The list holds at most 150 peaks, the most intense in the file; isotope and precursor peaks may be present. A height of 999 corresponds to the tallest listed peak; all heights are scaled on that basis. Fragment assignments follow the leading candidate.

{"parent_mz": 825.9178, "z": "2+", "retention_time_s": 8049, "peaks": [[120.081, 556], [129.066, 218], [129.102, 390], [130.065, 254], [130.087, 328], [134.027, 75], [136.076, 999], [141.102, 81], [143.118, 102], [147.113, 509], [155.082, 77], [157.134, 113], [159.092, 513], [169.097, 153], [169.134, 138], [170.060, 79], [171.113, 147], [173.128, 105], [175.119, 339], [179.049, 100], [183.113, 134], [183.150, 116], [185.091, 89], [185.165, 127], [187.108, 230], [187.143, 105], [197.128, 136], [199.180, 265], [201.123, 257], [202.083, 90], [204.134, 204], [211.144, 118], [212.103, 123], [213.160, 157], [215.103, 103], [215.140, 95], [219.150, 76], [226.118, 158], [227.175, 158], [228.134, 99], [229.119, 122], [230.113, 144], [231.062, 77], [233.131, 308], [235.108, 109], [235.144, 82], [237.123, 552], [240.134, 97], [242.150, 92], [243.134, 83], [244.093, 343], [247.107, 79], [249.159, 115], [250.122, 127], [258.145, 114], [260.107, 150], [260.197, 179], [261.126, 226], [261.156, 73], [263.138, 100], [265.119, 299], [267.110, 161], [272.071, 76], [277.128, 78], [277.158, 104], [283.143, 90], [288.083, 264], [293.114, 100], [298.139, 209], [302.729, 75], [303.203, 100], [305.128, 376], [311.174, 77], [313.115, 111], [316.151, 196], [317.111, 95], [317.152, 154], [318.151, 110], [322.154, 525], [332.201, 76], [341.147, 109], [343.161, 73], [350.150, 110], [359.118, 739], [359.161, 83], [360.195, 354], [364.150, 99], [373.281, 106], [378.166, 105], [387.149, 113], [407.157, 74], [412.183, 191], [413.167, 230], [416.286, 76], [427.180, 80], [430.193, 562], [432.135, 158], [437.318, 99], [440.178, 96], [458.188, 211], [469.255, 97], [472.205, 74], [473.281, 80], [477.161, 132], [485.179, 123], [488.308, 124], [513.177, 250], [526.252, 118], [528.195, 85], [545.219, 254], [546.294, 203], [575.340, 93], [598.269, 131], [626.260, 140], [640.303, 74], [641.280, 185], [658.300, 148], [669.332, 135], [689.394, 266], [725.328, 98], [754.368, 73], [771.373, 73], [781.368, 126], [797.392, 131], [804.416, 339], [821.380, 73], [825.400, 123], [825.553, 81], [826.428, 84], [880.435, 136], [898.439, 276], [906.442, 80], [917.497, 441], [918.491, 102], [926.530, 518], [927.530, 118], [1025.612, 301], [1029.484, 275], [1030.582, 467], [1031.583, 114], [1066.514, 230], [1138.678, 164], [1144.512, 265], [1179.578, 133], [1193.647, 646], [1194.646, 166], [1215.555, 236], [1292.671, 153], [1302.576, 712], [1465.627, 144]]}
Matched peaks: imm Y at 136.076, b4 at 359.118, y10 at 1193.647, a5 at 430.193, y1 at 147.113, y9 at 1030.582, y8 at 917.497, y1-18 at 129.102, b3 at 244.093, y7 at 804.416, y1-17 at 130.087, y6 at 689.394, int. GDD at 288.083, b2 at 129.066, b5 at 458.188, int. SDL-18 at 298.139, int. SDL at 316.151, y2 at 260.197, y10+i at 1194.646, int. DNSD at 432.135, y4 at 488.308, y9+i at 1031.583, int. GDDV at 387.149, y3 at 373.281, int. DVY at 378.166, b5-18 at 440.178, int. DNS at 317.111, y5 at 575.340, int. LDN at 343.161
Interpretation: AGDDVYLLDNSDLIK
Estimated probability: 99%
Runners-up: nothing close
Modifications: none; Chemical formula: C72H115N17O27; Monoisotopic mass: 1649.8148 Da; Error: +3.8 ppm; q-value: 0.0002; Neutral mass: 1649.821 Da; Order not fixed by the main ion series: A1-G2
Another precursor seems to contribute: WYSADMTQAEFFR, 2+, precursor 826.37. Ions: y1 at 175.119, b2 at 350.150, y3 at 469.255, y5 at 669.332, y6 at 797.392, y7 at 898.439, y8 at 1029.484, y9 at 1144.512, y10 at 1215.555, y11 at 1302.576

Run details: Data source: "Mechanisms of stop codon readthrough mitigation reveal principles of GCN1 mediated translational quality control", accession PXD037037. Species in the dataset: Caenorhabditis elegans and Homo sapiens. Proteins were cut into peptides with trypsin. MS2 spectra: HCD, acquired on Q Exactive HF.